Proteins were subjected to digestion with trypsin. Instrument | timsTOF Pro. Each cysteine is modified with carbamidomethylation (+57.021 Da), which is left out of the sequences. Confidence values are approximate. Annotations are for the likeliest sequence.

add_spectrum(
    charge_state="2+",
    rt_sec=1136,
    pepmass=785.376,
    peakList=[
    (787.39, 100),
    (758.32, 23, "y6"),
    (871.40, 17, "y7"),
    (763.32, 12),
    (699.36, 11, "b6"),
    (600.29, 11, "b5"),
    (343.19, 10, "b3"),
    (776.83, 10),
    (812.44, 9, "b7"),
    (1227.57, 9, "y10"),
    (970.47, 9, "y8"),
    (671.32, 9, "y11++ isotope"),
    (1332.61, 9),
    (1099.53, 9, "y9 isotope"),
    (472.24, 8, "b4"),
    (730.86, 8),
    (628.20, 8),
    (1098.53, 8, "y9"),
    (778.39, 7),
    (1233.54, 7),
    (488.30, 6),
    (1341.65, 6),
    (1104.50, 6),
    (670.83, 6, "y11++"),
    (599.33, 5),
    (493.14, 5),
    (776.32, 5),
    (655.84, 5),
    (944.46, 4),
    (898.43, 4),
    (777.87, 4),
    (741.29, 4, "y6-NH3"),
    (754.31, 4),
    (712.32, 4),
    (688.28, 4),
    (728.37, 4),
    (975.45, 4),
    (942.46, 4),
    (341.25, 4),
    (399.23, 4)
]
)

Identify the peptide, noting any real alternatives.
TQIEQVIANCEHK
Match confidence: very high, 99%
Not ruled out: none